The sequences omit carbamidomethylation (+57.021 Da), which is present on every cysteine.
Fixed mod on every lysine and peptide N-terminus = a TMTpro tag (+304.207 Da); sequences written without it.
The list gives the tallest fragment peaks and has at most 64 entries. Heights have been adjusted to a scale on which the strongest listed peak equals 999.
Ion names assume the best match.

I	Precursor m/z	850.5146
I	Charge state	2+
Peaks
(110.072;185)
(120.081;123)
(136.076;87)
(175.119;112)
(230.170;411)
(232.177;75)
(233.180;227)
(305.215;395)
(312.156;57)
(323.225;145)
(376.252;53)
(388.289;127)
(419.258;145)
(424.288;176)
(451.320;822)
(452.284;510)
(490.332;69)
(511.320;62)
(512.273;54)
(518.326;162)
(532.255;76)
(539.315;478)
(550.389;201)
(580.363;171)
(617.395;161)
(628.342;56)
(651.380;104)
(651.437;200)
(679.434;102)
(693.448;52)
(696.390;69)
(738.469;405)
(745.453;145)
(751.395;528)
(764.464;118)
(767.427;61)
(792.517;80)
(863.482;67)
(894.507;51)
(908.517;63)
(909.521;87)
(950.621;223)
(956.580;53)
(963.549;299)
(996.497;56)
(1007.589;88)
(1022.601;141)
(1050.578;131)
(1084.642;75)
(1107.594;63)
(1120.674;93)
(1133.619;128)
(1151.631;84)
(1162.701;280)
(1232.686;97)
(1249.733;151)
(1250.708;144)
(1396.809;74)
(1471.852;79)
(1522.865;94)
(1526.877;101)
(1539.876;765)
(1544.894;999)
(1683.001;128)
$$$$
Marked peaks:
451.320,y1
580.363,y2
679.434,y3
792.517,y4
419.258,b1
518.326,b2
617.395,b3
745.453,b4
908.517,b5
1120.674,b7
1232.686,b8-NH3
490.332,a2
136.076,imm Y
305.215,whole tag
Shortlist:
* NVVQYLVEK | 99%
PTMs: only the fixed ones; Elemental formula: C66[13C]14H132N14[15N]4O21; Theoretical neutral mass: 1699.0166 Da; Explained intensity: 22%; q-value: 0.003; From protein: Protein TANC1 (TANC1, A0A9F2MX65); Location: 137-145; Organism: Python bivittatus; Precursor neutral mass: 1699.015 Da; Order taken from the database: none

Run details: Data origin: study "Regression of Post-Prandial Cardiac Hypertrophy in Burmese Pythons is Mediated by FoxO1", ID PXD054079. Organism: Python bivittatus. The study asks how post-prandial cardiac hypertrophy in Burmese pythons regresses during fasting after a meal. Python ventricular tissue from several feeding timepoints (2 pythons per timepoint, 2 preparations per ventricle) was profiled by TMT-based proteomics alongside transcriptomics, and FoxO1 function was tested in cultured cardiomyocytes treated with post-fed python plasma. Protease for the digest: trypsin. Data were collected on Q Exactive HF-X. The software merged each recognised isotope cluster into one peak at charge 1.